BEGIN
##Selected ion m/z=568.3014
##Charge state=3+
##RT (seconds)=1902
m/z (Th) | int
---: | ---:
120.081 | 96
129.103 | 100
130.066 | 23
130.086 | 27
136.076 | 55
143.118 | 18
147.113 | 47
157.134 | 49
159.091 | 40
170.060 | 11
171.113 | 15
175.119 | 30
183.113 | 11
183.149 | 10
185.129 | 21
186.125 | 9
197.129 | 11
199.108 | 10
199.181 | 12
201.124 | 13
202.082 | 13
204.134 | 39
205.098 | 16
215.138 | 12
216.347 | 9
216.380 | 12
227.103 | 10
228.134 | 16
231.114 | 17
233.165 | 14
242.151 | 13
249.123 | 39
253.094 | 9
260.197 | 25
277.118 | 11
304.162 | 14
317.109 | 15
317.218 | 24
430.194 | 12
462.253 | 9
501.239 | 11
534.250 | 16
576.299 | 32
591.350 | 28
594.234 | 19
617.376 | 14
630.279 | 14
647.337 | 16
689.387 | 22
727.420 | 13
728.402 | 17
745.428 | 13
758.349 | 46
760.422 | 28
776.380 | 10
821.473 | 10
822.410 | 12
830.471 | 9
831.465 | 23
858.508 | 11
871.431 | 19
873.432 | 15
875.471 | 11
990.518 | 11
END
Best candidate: KWADEAGLAAINSDIK at M+1, 0.90
Modifications: none
Monoisotopic mass: 1700.8733 Da
Intensity explained: 36%
Bonds covered: 10 of 15
Precursor neutral mass: 1701.882 Da (M+1 peak)
Residues whose order the peaks leave open: K1-D4, A6-G7, S13-D14
Peaks accounted for: 129.103 is y1-H2O | 130.086 is y1-NH3 | 147.113 is y1 | 159.091 is immonium W | 242.151 is int. AGL | 260.197 is y2 | 317.109 is int. NSD | 430.194 is int. INSD | 462.253 is y4 | 501.239 is b4 | 576.299 is y5 | 630.279 is b5 | 689.387 is y6 | 758.349 is b7 | 760.422 is y7 | 831.465 is y8 | 871.431 is b8

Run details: Origin (species): Echinococcus multilocularis. The sample: material: metacestode vesicle tissue; method: nanoLC C18, Q Exactive, data-dependent label-free. The digest was prepared with trypsin. MS/MS fragmentation: HCD.